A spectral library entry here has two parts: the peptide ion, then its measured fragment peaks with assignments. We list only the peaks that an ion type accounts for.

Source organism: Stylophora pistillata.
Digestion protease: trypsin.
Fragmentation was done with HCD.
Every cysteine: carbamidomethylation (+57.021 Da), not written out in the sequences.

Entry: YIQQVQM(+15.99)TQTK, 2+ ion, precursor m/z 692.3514
129.102[14] "y(1)-H2O"
130.087[5] "y(1)-NH3"
136.076[86] "imm Y"
147.113[15] "y(1)"
212.103[4] "internal-TQ-H2O"
228.136[7] "internal-QV"
230.114[2] "internal-TQ"
230.152[2] "y(2)-H2O"
242.150[8] "internal-IQ"
248.160[20] "y(2)"
249.160[100] "a(2)"
257.124[17] "internal-QQ"
277.154[22] "b(2)"
356.196[6] "internal-QQV"
358.210[4] "y(3)-H2O"
359.194[6] "y(3)-NH3"
370.211[2] "internal-IQQ"
376.222[7] "y(3)"
376.680[2] "y(6)++"
377.146[2] "internal-QM(+15.99)T"
405.213[18] "b(3)"
426.223[2] "y(7)++"
477.267[16] "y(4)"
533.273[9] "b(4)"
545.271[46] "y(9)-H2O++"
554.279[3] "y(9)++"
560.307[6] "y(5)-CH4SO"
606.290[2] "y(5)-H2O"
624.301[17] "y(5)"
632.343[6] "b(5)"
688.365[14] "y(6)-CH4SO"
734.345[15] "y(6)-H2O"
735.337[24] "y(6)-NH3"
752.362[38] "y(6)"
787.433[16] "y(7)-CH4SO"
851.430[38] "y(7)"
915.490[18] "y(8)-CH4SO"
961.483[5] "y(8)-H2O"
962.459[15] "y(8)-NH3"
979.488[32] "y(8)"
1008.496[2] "b(8)"
1043.544[18] "y(9)-CH4SO"
1089.547[6] "y(9)-H2O"
1090.522[22] "y(9)-NH3"
1107.550[28] "y(9)"
Reliability: 99%

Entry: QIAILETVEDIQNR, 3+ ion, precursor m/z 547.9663
158.093[6] "y(1)-NH3"
175.119[39] "y(1)"
214.154[6] "a(2)"
242.150[14] "b(2)"
289.162[17] "y(2)"
313.188[12] "b(3)"
400.196[6] "y(3)-NH3"
409.244[13] "b(4)-NH3"
417.220[37] "y(3)"
426.271[13] "b(4)"
645.331[58] "y(5)"
751.439[21] "b(7)-H2O"
757.351[7] "y(6)-NH3"
769.445[12] "b(7)"
774.373[100] "y(6)"
873.438[16] "y(7)"
974.494[6] "y(8)"
Reliability: 99%

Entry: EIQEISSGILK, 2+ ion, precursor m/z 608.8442
129.102[74] "y(1)-H2O"
130.087[20] "y(1)-NH3"
147.113[46] "y(1)"
215.139[76] "a(2)"
225.123[24] "b(2)-H2O"
240.134[8] "internal-SGI-H2O"
243.135[15] "b(2)"
258.145[11] "internal-SGI"
260.197[28] "y(2)"
345.175[8] "internal-ISSG"
353.181[44] "b(3)-H2O"
371.193[9] "b(3)"
430.302[8] "y(4)"
478.775[45] "y(9)-H2O++"
482.222[20] "b(4)-H2O"
500.234[8] "b(4)"
517.335[19] "y(5)"
604.367[100] "y(6)"
717.453[50] "y(7)"
828.488[10] "y(8)-H2O"
846.492[63] "y(8)"
957.525[29] "y(9)-NH3"
974.551[42] "y(9)"
Reliability: 99%

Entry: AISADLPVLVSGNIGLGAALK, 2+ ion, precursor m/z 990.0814
129.102[2] "y(1)-H2O"
147.113[3] "y(1)"
157.133[12] "a(2)"
159.076[4] "internal-SA"
169.133[6] "internal-PV-CO"
185.128[15] "b(2)"
197.128[10] "internal-PV"
201.124[3] "internal-IS"
229.118[3] "internal-DL"
254.150[7] "b(3)-H2O"
260.197[3] "y(2)"
272.161[7] "b(3)"
274.103[22] "internal-SAD"
300.155[10] "internal-ADL"
310.212[12] "internal-LPV"
325.186[6] "b(4)-H2O"
326.171[2] "internal-DLP"
331.234[5] "y(3)"
343.198[1] "b(4)"
387.186[14] "internal-ISAD"
402.270[3] "y(4)"
409.281[6] "internal-PVLV"
430.231[5] "a(5)"
440.213[33] "b(5)-H2O"
458.224[51] "b(5)"
459.294[9] "y(5)"
496.311[2] "internal-PVLVS"
543.315[8] "a(6)"
553.297[7] "b(6)-H2O"
571.309[13] "b(6)"
629.398[20] "y(7)"
668.370[3] "b(7)"
704.933[6] "y(15)++"
705.437[6] "y(15)++ isotope"
742.488[6] "y(8)"
749.422[3] "b(8)-H2O"
761.475[2] "y(16)++"
767.432[8] "b(8)"
856.522[4] "y(9)"
880.516[3] "b(9)"
913.545[22] "y(10)"
979.581[2] "b(10)"
1000.578[53] "y(11)"
1099.645[36] "y(12)"
1212.729[24] "y(13)"
1311.802[7] "y(14)"
1390.845[3] "y(15)-H2O"
1391.834[4] "y(15)-NH3"
1408.850[100] "y(15)"
1521.920[4] "y(16)"
1522.934[4] "y(16) isotope"
1636.953[3] "y(17)"
Reliability: 99%